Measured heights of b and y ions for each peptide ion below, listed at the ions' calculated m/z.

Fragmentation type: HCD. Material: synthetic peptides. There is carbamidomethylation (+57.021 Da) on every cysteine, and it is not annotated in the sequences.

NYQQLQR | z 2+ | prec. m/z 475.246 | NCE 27
175.119	13 = y_1
278.114	16 = b_2
303.178	15 = y_2
336.693	4 = y_5++
406.172	11 = b_3
416.262	20 = y_3
418.225	11 = y_6++
534.231	2 = b_4
544.320	55 = y_4
647.315	2 = b_5
672.379	100 = y_5
835.442	5 = y_6

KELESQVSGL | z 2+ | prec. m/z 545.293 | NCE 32
132.102	80 = y_1
189.123	100 = y_2
258.145	14 = b_2
276.155	48 = y_3
294.155	2 = b_5++
358.185	4 = b_6++
371.229	14 = b_3
375.224	6 = y_4
407.719	1 = b_7++
451.235	6 = b_8++
479.746	3 = b_9++
500.271	23 = b_4
503.282	1 = y_5
587.304	15 = b_5
590.314	1 = y_6
715.362	78 = b_6
814.430	52 = b_7
901.463	26 = b_8
958.484	23 = b_9

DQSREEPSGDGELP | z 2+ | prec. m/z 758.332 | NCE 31
116.071	100 = y_1
229.155	39 = y_2
244.093	15 = b_2
487.226	7 = b_4
551.226	14 = b_10++
579.737	36 = b_11++
616.269	8 = b_5
644.258	29 = b_12++
700.800	10 = b_13++
745.311	72 = b_6
929.396	13 = b_8
986.417	9 = b_9
1101.444	26 = b_10
1158.466	17 = b_11
1287.508	75 = b_12
1400.592	22 = b_13

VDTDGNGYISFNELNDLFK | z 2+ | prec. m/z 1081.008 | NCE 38
147.113	50 = y_1
215.103	76 = b_2
294.181	100 = y_2
316.150	17 = b_3
407.265	53 = y_3
431.177	14 = b_4
488.199	18 = b_5
522.292	62 = y_4
602.242	15 = b_6
636.335	97 = y_5
749.419	54 = y_6
822.326	9 = b_8
878.462	28 = y_7
935.411	2 = b_9
992.505	32 = y_8
1139.573	21 = y_9
1226.605	68 = y_10
1339.689	24 = y_11
1502.753	3 = y_12
1559.774	2 = y_13

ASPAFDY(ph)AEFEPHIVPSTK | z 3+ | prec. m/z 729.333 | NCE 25
147.113	8 = y_1
159.076	8 = b_2
327.166	8 = b_4
432.245	42 = y_4
439.758	50 = y_8++
531.314	17 = y_5
577.814	8 = y_10++
677.854	17 = y_12++
799.369	25 = y_13++
856.882	58 = y_14++
878.509	25 = y_8
930.416	100 = y_15++
965.935	33 = y_16++
1014.461	42 = y_17++

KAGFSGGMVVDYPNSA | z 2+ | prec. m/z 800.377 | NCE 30
177.087	7 = y_2
291.130	8 = y_3
388.183	100 = y_4
404.229	3 = b_4
418.210	2 = b_9++
467.744	2 = b_10++
491.261	4 = b_5
525.258	5 = b_11++
548.283	2 = b_6
551.246	14 = y_5
605.304	3 = b_7
655.316	4 = b_13++
736.345	13 = b_8
835.413	25 = b_9
934.482	21 = b_10
1049.508	41 = b_11
1212.572	49 = b_12

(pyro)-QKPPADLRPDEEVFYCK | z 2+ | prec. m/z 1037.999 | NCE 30
147.113	12 = y_1
240.134	7 = b_2
307.143	100 = y_2
337.187	11 = b_3
470.207	58 = y_3
505.277	6 = b_5
617.275	38 = y_4
620.304	59 = b_6
680.331	15 = b_12++
716.344	12 = y_5
728.350	20 = y_11++
729.865	25 = b_13++
733.388	4 = b_7
803.399	23 = b_14++
845.386	7 = y_6
869.909	5 = y_14++
884.931	12 = b_15++
889.489	14 = b_8
918.435	64 = y_15++
964.946	11 = b_16++
974.429	18 = y_7
982.483	22 = y_16++
1101.569	21 = b_10
1186.509	9 = y_9
1230.611	5 = b_11
1342.610	3 = y_10
1359.654	17 = b_12
1455.694	35 = y_11
1458.722	21 = b_13
1570.721	3 = y_12
1605.791	22 = b_14
1641.758	2 = y_13
1738.811	4 = y_14
1768.854	18 = b_15

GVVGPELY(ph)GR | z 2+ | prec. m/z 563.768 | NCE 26
157.097	24 = b_2
232.140	3 = y_2
256.166	19 = b_3
313.187	16 = b_4
407.678	89 = y_6++
436.189	72 = y_7++
475.170	17 = y_3
485.723	100 = y_8++
535.258	2 = y_9++
588.254	16 = y_4
652.366	1 = b_7
717.297	6 = y_5
814.349	59 = y_6
871.371	97 = y_7
970.439	15 = y_8

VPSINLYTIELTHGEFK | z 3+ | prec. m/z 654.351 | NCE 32
147.113	34 = y_1
197.128	41 = b_2
284.160	19 = b_3
294.181	78 = y_2
309.156	23 = y_5++
359.680	15 = y_6++
397.245	7 = b_4
416.222	19 = y_7++
423.224	5 = y_3
480.245	58 = y_4
480.743	15 = y_8++
511.287	14 = b_5
537.285	19 = y_9++
587.809	16 = y_10++
617.304	74 = y_5
624.372	27 = b_6
669.340	38 = y_11++
718.352	95 = y_6
725.882	18 = y_12++
769.914	3 = b_14++
782.904	34 = y_13++
787.435	14 = b_7
831.436	71 = y_7
834.436	8 = b_15++
839.446	22 = y_14++
882.962	36 = y_15++
888.483	23 = b_8
931.488	25 = y_16++
960.479	100 = y_8
1001.567	4 = b_9
1073.563	45 = y_9
1130.609	7 = b_10
1174.610	63 = y_10
1337.674	41 = y_11
1450.758	8 = y_12
1564.801	7 = y_13

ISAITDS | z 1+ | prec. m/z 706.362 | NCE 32
201.123	16 = b_2
221.077	12 = y_2
272.160	100 = b_3
322.124	24 = y_3
385.245	16 = b_4
435.209	8 = y_4
486.292	8 = b_5
601.319	6 = b_6

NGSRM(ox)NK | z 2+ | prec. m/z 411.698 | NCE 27
147.113	35 = y_1
172.072	19 = b_2
208.106	3 = b_4++
261.156	9 = y_2
326.166	10 = y_5++
354.677	100 = y_6++
408.191	6 = y_3
415.205	8 = b_4
562.240	10 = b_5
564.292	7 = y_4
651.324	20 = y_5
676.283	33 = b_6
708.346	31 = y_6

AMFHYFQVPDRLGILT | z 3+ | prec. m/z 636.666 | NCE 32
120.066	41 = y_1
203.085	7 = b_2
233.150	16 = y_2
350.153	1 = b_3
399.176	1 = b_6++
442.764	7 = y_8++
463.205	6 = b_7++
487.212	22 = b_4
556.327	1 = y_10++
650.276	23 = b_5
672.440	6 = y_6
696.830	4 = b_11++
753.372	3 = b_12++
781.882	66 = b_13++
787.467	3 = y_7
797.344	23 = b_6
838.424	43 = b_14++
884.520	100 = y_8
894.966	9 = b_15++
925.403	38 = b_7
983.588	5 = y_9
1024.471	13 = b_8
1111.647	2 = y_10

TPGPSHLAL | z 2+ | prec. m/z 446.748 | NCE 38
132.102	100 = y_1
199.108	69 = b_2
203.139	85 = y_2
256.129	15 = b_3
289.140	52 = b_6++
316.223	4 = y_3
319.187	6 = y_6++
345.682	9 = b_7++
396.224	28 = y_8++
440.214	13 = b_5
453.282	30 = y_4
540.314	11 = y_5
577.273	83 = b_6
637.367	28 = y_6
690.357	6 = b_7
694.388	69 = y_7
791.441	15 = y_8

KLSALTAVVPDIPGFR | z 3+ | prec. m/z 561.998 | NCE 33
175.119	9 = y_1
238.634	9 = y_4++
242.186	1 = b_2
295.176	1 = y_5++
329.218	2 = b_3
343.216	6 = b_7++
379.209	5 = y_3
392.750	4 = b_8++
400.255	2 = b_4
401.216	81 = y_7++
450.751	5 = y_8++
476.262	80 = y_4
513.340	6 = b_5
589.346	54 = y_5
614.387	7 = b_6
685.424	49 = b_7
704.373	16 = y_6
784.493	57 = b_8
801.425	100 = y_7
883.561	14 = b_9
900.494	4 = y_8
1095.641	1 = b_11